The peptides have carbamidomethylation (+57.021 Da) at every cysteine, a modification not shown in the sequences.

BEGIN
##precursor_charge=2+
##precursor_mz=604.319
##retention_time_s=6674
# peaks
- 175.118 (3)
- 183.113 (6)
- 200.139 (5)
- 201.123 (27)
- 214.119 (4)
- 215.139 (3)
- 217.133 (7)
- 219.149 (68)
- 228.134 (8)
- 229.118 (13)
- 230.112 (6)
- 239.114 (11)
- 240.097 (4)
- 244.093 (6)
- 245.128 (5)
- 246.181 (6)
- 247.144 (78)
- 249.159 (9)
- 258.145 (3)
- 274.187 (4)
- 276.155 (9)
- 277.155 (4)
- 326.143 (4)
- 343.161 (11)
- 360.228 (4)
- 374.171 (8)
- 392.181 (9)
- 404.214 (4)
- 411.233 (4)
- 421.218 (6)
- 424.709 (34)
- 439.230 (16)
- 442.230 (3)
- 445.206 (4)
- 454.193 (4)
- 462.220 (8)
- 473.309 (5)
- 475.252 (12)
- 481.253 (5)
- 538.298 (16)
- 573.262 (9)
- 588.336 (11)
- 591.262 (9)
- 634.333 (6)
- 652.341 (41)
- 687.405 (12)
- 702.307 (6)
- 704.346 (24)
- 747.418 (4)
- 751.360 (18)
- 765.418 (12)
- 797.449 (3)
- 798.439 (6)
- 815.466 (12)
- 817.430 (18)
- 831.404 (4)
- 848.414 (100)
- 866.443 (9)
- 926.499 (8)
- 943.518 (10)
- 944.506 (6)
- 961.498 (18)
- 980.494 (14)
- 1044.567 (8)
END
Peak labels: y2 at 276.155, y3 at 404.214, y4 at 475.252, y6 at 751.360, y7 at 848.414, y7++ at 424.709, y8 at 961.498, y8++ at 481.253, b2 at 247.144, b3 at 360.228, y2-H2O at 258.145, a2 at 219.149, int. PF-CO at 217.133, int. PF at 245.128, int. PFE at 374.171, int. PFEA at 445.206, int. PFEAQ at 573.262, int. PFEAQE at 702.307
What it could be: {"VFLPFEAQEK": "99%"}
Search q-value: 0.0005
From protein: ATP synthase gamma chain (atpG, O67829)
Position in protein: 190-199
Species: Aquifex aeolicus
Observed mass: 1206.623 Da
Stretches of unproven order: V1-F2, F5-E6, E9-K10

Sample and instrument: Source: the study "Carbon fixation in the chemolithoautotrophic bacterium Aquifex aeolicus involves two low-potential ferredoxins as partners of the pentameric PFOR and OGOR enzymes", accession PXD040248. The sample was prepared from Aquifex aeolicus. Experimental condition: strain: VF5; material: cells; medium: SME mineral medium with thiosulfate under H2/CO2; time: late exponential phase; extract: total protein extract (5% SDS), S-Trap digestion. Proteolysis: trypsin. Mass spectrometer: Q Exactive. Fragmentation method: HCD.